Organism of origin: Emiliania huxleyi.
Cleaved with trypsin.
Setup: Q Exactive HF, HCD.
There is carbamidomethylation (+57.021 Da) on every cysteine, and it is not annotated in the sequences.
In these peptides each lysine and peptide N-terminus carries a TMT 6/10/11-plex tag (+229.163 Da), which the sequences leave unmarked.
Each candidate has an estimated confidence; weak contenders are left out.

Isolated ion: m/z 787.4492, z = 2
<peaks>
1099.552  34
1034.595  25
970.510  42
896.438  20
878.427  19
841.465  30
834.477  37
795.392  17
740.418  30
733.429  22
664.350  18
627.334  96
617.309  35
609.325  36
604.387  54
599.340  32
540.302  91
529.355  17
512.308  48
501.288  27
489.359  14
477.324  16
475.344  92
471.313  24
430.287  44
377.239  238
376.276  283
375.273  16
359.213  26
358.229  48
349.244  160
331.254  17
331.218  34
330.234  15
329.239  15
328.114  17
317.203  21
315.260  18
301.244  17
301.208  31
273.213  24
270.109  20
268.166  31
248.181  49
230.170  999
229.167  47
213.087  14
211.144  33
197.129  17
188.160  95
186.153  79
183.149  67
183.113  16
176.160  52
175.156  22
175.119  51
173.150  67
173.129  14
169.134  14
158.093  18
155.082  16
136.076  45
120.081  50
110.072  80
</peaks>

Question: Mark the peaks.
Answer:
- y1+, 376.28
- y2+, 475.34
- y3+, 604.39
- y4+, 733.43
- y5+, 834.48
- y7+, 1034.60
- b1+, 377.24
- b2+, 540.30
- b3+, 627.33
- b4+, 740.42
- b5+, 841.47
- b6+, 970.51
- b7+, 1099.55
- b3-H2O+, 609.33
- a1+, 349.24
- a2+, 512.31
- F immonium, 120.08
- Y immonium, 136.08
- whole tag, 230.17

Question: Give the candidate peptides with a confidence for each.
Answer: FYSLTEEVK
Reliability: confident, 99%

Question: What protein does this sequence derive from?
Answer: Uncharacterized protein (EMIHUDRAFT_469914, R1CDF0), residues 595 to 603; the same sequence is also encoded elsewhere (other genes: 1).

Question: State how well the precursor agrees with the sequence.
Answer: Since the calculated m/z is 787.4475, the error works out to +2.1 ppm.

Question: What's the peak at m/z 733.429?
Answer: Assignment for m/z 733.429: y4+, i.e. the last 4 residues (EEVK), charge 1+.